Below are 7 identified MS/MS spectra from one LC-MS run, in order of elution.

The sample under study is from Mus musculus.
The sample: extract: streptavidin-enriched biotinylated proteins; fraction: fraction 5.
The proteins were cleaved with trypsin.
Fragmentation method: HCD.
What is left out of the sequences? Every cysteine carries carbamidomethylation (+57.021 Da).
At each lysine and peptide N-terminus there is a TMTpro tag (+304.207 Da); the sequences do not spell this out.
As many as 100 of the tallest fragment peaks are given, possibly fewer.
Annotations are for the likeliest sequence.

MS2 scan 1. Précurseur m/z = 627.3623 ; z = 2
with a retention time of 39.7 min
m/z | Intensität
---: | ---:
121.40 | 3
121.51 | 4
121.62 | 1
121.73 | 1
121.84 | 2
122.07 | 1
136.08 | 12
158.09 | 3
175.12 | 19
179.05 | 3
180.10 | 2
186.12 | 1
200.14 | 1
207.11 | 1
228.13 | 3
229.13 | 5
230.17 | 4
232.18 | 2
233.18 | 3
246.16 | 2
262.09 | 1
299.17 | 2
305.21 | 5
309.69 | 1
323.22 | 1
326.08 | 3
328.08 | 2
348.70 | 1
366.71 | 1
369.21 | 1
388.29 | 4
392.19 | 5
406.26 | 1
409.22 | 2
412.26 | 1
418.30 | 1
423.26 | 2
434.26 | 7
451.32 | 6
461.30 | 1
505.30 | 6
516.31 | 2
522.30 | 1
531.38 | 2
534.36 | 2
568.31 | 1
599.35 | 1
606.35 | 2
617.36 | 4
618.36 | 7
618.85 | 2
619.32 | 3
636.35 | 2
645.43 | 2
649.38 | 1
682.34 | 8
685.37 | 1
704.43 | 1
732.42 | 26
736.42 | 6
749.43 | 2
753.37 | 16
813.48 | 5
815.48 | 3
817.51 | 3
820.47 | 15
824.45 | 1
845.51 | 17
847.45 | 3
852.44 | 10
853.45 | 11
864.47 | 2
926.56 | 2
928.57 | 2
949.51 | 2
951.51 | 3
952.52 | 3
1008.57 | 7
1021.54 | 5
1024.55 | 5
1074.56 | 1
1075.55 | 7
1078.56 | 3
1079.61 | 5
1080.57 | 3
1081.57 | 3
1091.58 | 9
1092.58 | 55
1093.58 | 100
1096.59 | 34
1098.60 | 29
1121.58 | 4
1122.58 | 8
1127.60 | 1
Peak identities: 175.12 y1 +R, 246.16 y2 +A, 409.22 y3 +Y, 522.30 y4 +I, 636.35 y5 +N, 749.43 y6 +L, 820.47 y7 +A, 434.26 b1 +E, 505.30 b2 +A, 732.42 b4 +LN, 845.51 b5 +I, 1008.57 b6 +Y, 1079.61 b7 +A, 158.09 y1-NH3, 229.13 y2-NH3, 392.19 y3-NH3, 619.32 y5-NH3, 406.26 a1, 704.43 a4, 817.51 a5, 618.36 precursor-H2O++, 618.85 precursor-NH3++, 299.17 int(ALN), 412.26 int(ALNI), 136.08 imm(Y), 305.21 intact tag
Hits:
#1 EALNIYAR [very strong]
Modified residues: only the fixed ones
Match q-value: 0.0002
Precursor neutral mass: 1252.710 Da
Order not fixed by the main ion series: none

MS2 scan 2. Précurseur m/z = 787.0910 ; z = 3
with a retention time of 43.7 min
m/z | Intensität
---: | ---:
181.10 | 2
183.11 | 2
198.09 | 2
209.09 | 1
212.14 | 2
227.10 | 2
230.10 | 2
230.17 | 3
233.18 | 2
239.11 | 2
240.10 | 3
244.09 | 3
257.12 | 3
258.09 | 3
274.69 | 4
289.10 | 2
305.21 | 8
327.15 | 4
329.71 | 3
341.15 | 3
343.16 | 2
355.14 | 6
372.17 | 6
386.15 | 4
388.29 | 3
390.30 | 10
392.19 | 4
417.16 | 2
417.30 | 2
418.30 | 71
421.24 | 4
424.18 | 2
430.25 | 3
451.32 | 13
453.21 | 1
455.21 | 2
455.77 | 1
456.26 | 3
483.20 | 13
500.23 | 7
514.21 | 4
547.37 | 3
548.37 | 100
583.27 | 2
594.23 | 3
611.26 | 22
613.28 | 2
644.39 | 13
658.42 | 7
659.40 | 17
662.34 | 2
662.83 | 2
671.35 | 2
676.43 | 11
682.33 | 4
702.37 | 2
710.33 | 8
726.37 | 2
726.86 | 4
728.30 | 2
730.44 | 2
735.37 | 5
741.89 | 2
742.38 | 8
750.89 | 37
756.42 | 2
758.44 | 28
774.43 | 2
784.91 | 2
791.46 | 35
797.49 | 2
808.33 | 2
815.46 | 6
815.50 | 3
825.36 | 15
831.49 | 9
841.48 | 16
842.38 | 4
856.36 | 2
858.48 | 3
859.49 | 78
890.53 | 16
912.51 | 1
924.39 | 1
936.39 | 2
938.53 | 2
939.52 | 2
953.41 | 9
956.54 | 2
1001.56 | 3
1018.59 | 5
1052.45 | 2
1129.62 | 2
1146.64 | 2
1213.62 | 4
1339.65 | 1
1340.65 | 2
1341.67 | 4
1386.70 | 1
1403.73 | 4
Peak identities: 451.32 y1 +K, 548.37 y2 +P, 274.69 y2++, 676.43 y3 +Q, 791.46 y4 +D, 890.53 y5 +V, 1018.59 y6 +Q, 1146.64 y7 +Q, 1403.73 y9 +PC, 702.37 y9++, 750.89 y10++ +P, 418.30 b1 +L, 644.39 b3 +PE, 758.44 b4 +N, 859.49 b5 +T, 956.54 b6 +P, 1213.62 b8 +PC, 1341.67 b9 +Q, 658.42 y3-H2O, 659.40 y3-NH3, 774.43 y4-NH3, 1001.56 y6-NH3, 1129.62 y7-NH3, 1386.70 y9-NH3, 741.89 y10-H2O++, 742.38 y10-NH3++, 841.48 b5-H2O, 938.53 b6-H2O, 939.52 b6-NH3, 390.30 a1, 730.44 a4, 831.49 a5, 209.09 int(PE-H2O), 227.10 int(PE), 230.10 int(PC-CO), 244.09 int(EN), 257.12 int(QQ), 258.09 int(PC), 289.10 int(CQ), 341.15 int(PEN), 343.16 int(QVD), 355.14 int(PPC), 386.15 int(PCQ), 417.16 int(CQQ), 483.20 int(PPCQ), 514.21 int(PCQQ), 611.26 int(PPCQQ), 613.28 int(PCQQV), 710.33 int(PPCQQV), 728.30 int(PCQQVD), 305.21 intact tag
Hits:
#1 LPENTPPCQQVDQPK [very strong]
Modified residues: only the fixed ones
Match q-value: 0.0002
Precursor neutral mass: 2358.251 Da
Order not fixed by the main ion series: P2-E3, P7-C8

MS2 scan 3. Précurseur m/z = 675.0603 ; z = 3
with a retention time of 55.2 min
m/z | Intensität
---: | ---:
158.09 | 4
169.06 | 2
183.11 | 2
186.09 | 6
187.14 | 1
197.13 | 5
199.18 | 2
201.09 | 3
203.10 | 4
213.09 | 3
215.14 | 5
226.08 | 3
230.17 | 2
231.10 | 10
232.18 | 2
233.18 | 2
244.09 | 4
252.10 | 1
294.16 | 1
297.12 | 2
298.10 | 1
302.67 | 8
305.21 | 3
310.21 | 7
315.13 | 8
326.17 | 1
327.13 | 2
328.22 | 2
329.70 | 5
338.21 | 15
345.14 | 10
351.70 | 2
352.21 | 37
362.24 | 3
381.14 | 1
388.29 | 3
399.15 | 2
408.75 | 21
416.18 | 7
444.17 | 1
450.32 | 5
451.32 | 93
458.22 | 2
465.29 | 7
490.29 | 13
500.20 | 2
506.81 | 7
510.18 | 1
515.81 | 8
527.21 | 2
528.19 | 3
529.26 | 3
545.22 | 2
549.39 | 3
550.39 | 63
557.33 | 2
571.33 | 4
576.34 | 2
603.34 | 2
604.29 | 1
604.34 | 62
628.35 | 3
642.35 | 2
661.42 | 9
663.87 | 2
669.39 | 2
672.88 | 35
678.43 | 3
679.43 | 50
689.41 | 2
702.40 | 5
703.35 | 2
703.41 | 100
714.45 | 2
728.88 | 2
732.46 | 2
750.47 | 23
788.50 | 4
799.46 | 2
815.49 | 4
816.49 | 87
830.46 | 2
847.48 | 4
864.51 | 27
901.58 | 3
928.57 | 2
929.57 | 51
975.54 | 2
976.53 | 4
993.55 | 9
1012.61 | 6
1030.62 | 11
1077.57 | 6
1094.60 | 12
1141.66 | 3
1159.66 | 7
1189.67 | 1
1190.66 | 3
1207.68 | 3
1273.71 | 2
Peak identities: 451.32 y1 +K, 550.39 y2 +V, 679.43 y3 +E, 750.47 y4 +A, 864.51 y5 +N, 993.55 y6 +E, 1094.60 y7 +T, 1207.68 y8 +L, 362.24 b1 +G, 490.29 b2 +Q, 604.34 b3 +N, 703.41 b4 +V, 816.49 b5 +L, 929.57 b6 +L, 1030.62 b7 +T, 1159.66 b8 +E, 1273.71 b9 +N, 661.42 y3-H2O, 732.46 y4-H2O, 847.48 y5-NH3, 975.54 y6-H2O, 976.53 y6-NH3, 1077.57 y7-NH3, 1189.67 y8-H2O, 1190.66 y8-NH3, 799.46 b5-NH3, 1012.61 b7-H2O, 1141.66 b8-H2O, 576.34 a3, 788.50 a5, 901.58 a6, 669.39 precursor-NH3+++, 158.09 int(NA-CO), 186.09 int(NA), 187.14 int(LT-CO), 197.13 int(LT-H2O), 201.09 int(AE), 203.10 int(TE-CO), 213.09 int(TE-H2O), 215.14 int(LT), 226.08 int(EN-H2O), 231.10 int(TE), 244.09 int(EN), 297.12 int(ENA-H2O), 310.21 int(LLT-H2O), 315.13 int(ENA), 327.13 int(TEN-H2O), 328.22 int(LLT), 345.14 int(TEN), 416.18 int(TENA), 444.17 int(ENAE), 458.22 int(LTEN), 305.21 intact tag
Hits:
#1 GQNVLLTENAEVK [very strong]
Modified residues: only the fixed ones
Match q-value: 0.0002
Precursor neutral mass: 2022.159 Da
Order not fixed by the main ion series: none

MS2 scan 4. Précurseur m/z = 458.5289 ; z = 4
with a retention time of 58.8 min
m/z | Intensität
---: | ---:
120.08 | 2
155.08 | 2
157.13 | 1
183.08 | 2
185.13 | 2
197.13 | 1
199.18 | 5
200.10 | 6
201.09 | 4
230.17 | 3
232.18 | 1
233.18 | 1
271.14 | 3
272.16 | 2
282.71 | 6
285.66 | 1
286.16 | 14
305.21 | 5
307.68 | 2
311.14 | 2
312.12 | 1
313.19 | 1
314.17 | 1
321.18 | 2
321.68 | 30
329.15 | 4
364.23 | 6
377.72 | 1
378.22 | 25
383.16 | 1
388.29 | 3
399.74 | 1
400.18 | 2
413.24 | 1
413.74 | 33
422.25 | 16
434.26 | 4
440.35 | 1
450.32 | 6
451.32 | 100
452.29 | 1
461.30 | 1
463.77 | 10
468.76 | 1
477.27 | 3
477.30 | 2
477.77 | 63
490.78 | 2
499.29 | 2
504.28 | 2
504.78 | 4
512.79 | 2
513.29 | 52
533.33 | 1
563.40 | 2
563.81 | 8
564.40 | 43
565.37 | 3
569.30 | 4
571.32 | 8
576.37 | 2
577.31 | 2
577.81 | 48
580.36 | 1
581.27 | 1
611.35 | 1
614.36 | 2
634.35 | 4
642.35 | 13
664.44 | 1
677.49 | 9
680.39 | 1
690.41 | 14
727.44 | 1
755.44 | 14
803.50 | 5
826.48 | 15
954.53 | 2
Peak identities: 451.32 y1 +K, 564.40 y2 +L, 282.71 y2++, 677.49 y3 +L, 434.26 b1 +E, 571.32 b2 +H, 286.16 b2++, 642.35 b3 +A, 321.68 b3++, 755.44 b4 +L, 378.22 b4++, 826.48 b5 +A, 413.74 b5++, 954.53 b6 +Q, 477.77 b6++, 513.29 b7++ +A, 577.81 b8++ +E, 634.35 b9++ +L, 468.76 b6-H2O++, 504.28 b7-H2O++, 504.78 b7-NH3++, 569.30 b8-NH3++, 614.36 a3, 727.44 a4, 157.13 int(AL-CO), 183.08 int(AE-H2O), 185.13 int(AL), 200.10 int(AQ), 201.09 int(AE), 271.14 int(AQA), 311.14 int(QAE-H2O), 313.19 int(LAQ), 314.17 int(AEL), 329.15 int(QAE), 400.18 int(AQAE), 305.21 intact tag
Hits:
#1 EHALAQAELLK [very strong]
Modified residues: only the fixed ones
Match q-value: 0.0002
Precursor neutral mass: 1830.086 Da
Order not fixed by the main ion series: none

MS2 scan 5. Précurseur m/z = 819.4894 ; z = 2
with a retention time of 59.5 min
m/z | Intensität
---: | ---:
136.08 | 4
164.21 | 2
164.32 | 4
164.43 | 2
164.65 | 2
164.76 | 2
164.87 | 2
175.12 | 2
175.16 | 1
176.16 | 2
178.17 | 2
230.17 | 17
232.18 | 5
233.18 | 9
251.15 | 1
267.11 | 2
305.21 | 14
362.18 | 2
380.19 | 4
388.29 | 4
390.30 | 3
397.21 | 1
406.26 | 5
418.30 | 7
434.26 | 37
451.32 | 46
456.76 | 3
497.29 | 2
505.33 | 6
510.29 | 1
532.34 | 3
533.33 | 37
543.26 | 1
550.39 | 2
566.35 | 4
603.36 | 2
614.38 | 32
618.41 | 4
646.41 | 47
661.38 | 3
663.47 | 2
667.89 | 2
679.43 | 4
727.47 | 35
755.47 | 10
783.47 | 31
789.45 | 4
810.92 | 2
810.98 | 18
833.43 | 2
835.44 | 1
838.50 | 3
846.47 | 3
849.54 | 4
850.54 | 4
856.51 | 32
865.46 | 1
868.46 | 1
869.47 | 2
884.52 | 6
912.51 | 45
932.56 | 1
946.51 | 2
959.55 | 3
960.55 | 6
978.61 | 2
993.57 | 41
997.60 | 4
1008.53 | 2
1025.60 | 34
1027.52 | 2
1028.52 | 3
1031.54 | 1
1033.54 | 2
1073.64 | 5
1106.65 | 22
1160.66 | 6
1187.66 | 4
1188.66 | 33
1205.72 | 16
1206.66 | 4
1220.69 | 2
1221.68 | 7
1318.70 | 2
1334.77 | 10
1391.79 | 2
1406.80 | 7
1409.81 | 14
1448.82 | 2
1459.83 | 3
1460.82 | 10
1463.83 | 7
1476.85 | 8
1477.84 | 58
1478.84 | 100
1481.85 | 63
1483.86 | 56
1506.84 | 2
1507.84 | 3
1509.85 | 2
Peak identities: 451.32 y1 +K, 566.35 y2 +D, 679.43 y3 +L, 849.54 y5 +GL, 1106.65 y7 +EQ, 1220.69 y8 +N, 418.30 b1 +L, 532.34 b2 +N, 661.38 b3 +E, 789.45 b4 +Q, 846.47 b5 +G, 959.55 b6 +L, 1187.66 b8 +LD, 390.30 a1, 810.98 precursor-NH3++, 305.21 intact tag, 850.54 y5 iso1
Hits:
#1 LNEQGLLDK [strong]
Modified residues: only the fixed ones
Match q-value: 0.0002
Precursor neutral mass: 1636.964 Da
Order not fixed by the main ion series: none

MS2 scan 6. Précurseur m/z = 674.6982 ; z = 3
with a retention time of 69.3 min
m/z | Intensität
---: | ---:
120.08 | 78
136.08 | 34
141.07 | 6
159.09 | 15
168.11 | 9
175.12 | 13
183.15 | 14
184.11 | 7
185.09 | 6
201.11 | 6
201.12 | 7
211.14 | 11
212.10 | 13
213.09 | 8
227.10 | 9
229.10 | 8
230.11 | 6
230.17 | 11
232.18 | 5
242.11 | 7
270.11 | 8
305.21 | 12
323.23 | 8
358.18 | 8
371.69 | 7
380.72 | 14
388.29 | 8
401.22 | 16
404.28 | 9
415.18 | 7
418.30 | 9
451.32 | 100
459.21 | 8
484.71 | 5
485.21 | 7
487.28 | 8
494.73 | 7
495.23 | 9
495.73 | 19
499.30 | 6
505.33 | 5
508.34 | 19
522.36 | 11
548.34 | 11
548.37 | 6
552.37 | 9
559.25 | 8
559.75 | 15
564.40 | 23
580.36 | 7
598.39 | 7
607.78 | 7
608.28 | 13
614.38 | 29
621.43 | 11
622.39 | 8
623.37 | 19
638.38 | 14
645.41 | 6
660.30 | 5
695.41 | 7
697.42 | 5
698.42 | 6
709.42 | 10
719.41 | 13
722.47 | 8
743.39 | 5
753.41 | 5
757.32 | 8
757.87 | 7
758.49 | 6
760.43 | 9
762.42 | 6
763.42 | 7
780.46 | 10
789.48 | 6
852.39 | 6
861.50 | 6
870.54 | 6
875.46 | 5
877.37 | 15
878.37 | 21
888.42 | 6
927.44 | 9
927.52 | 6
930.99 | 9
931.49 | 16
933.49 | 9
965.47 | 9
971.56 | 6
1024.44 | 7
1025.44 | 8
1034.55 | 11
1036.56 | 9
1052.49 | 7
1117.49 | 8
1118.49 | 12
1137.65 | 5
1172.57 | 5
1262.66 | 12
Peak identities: 451.32 y1 +K, 508.34 y2 +G, 623.37 y3 +D, 760.43 y4 +H, 380.72 y4++, 875.46 y5 +D, 404.28 b1 +V, 719.41 b3 +WE, 1034.55 b6 +LSD, 1262.66 b8 +ID, 757.87 b10++ +HD, 159.09 imm(W), 305.21 intact tag
Hits:
#1 VWELSDIDHDGK [very strong]
Modified residues: only the fixed ones
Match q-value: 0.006
Precursor neutral mass: 2021.073 Da
Order not fixed by the main ion series: W2-E3, L4-D6

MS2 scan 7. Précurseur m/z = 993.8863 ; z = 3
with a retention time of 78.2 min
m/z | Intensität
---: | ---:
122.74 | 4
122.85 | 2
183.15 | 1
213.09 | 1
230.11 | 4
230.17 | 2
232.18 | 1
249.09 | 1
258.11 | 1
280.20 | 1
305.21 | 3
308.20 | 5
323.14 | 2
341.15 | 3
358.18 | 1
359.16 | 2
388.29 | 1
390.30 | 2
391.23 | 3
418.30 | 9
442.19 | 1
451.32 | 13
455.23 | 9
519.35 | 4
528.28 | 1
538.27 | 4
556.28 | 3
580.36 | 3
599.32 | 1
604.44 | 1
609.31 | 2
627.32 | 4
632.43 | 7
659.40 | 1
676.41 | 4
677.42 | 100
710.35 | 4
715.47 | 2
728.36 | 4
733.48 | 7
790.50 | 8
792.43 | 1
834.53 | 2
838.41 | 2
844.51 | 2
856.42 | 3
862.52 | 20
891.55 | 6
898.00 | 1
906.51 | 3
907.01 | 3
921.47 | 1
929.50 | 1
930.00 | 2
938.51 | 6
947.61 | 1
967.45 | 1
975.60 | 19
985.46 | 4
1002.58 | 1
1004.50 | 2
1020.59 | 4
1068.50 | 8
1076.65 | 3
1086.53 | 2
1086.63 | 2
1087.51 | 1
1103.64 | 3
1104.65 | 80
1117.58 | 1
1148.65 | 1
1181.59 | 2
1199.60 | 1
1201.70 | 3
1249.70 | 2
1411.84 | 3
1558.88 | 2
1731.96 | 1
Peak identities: 451.32 y1 +K, 580.36 y2 +E, 677.42 y3 +P, 790.50 y4 +I, 891.55 y5 +T, 1020.59 y6 +E, 1148.65 y7 +Q, 1249.70 y8 +T, 938.51 y14++, 418.30 b1 +I, 519.35 b2 +T, 632.43 b3 +L, 733.48 b4 +T, 862.52 b5 +E, 975.60 b6 +I, 1104.65 b7 +E, 1201.70 b8 +P, 1411.84 b10 +PL, 1558.88 b11 +M(+15.99), 659.40 y3-H2O, 1002.58 y6-H2O, 906.51 y14-CH4SO++, 929.50 y14-H2O++, 715.47 b4-H2O, 844.51 b5-H2O, 1086.63 b7-H2O, 390.30 a1, 604.44 a3, 834.53 a5, 947.61 a6, 1076.65 a7, 230.11 int(TQ), 249.09 int(M(+15.99)T), 258.11 int(QE), 308.20 int(PPL), 341.15 int(TQE-H2O), 358.18 int(PLM(+15.99)), 359.16 int(TQE), 455.23 int(PPLM(+15.99)), 556.28 int(PPLM(+15.99)T), 627.32 int(PPLM(+15.99)TA), 305.21 intact tag, 907.01 y14-CH4SO++ iso1, 930.00 y14-H2O++ iso1
Hits:
#1 ITLTEIEPPLM(+15.99)TATQETIPEK [very strong]
Modified residues: oxidation on M11
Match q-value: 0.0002
Precursor neutral mass: 2978.637 Da
Order not fixed by the main ion series: P9-L10, T12-A13